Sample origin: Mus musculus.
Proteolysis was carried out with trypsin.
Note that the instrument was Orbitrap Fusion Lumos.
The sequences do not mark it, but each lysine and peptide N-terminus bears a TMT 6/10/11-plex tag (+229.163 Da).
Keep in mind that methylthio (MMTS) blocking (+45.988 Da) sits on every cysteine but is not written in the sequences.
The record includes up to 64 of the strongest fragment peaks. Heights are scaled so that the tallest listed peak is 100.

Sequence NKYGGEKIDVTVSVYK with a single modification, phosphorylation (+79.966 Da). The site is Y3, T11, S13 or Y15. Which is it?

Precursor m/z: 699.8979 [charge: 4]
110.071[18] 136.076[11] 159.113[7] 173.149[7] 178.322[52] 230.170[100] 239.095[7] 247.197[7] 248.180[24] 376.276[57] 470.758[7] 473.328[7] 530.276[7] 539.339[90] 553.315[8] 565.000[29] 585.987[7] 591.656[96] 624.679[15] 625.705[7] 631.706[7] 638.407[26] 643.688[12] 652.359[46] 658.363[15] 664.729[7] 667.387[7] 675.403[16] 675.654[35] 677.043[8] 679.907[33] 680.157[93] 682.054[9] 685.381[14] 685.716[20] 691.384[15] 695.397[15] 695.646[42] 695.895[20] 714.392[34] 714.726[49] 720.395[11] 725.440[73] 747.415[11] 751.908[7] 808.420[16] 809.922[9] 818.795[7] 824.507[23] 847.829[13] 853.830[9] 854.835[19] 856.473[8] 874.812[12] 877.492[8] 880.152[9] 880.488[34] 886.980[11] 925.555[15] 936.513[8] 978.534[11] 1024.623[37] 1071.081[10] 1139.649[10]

Judged by b9+++ at 591.656, y6 at 925.555 and y7 at 1024.623, the fit is to Y3 and not to T11. Putting the modification on Y3 matches b9+++ at 591.656, y4 at 725.440 and y7 at 1024.623; putting it on S13 does not. The ion evidence from y2 at 539.339, b9+++ at 591.656 and y4 at 725.440 matches a modified Y3 and not a modification on Y15. The position is Y3, as in NKY[+79.9663]GGEKIDVTVSVYK.

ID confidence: 99%
Peak annotations: 136.076 is imm(Y), 230.170 is whole tag, 376.276 is y1, 539.339 is y2, 553.315 is b8+++, 591.656 is b9+++, 624.679 is b10+++, 638.407 is y3, 658.363 is b11+++, 675.403 is precursor-H3PO4++++, 675.654 is precursor-H3PO4++++ M+1, 691.384 is b12+++, 695.397 is precursor-H2O++++, 695.646 is precursor-NH3++++, 695.895 is precursor-NH3++++ M+1, 720.395 is b13+++, 725.440 is y4, 824.507 is y5, 886.980 is b9++, 925.555 is y6, 936.513 is b10++, 978.534 is b11-NH3++, 1024.623 is y7, 1071.081 is b13-H2O++, 1139.649 is y8